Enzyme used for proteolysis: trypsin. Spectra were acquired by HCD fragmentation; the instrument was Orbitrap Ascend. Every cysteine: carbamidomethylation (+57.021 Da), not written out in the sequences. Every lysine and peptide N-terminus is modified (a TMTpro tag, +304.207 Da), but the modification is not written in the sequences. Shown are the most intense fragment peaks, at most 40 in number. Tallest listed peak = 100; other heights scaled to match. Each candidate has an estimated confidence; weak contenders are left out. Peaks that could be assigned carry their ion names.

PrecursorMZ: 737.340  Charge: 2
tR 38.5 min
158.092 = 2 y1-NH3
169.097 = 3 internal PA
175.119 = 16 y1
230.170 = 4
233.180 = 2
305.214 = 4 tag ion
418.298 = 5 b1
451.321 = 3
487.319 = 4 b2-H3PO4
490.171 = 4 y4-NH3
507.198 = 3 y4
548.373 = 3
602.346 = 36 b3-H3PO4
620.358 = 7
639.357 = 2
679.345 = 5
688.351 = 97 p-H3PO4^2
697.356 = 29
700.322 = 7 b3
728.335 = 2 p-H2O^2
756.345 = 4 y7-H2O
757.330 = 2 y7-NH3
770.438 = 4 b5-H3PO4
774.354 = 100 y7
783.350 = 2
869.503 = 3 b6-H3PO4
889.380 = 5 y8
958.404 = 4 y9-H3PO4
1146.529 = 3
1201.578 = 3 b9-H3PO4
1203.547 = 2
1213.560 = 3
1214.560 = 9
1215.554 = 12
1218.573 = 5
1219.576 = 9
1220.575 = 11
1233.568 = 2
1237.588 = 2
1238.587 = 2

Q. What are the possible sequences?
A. LS[Phospho]DPAVCGDR
ID confidence: 0.99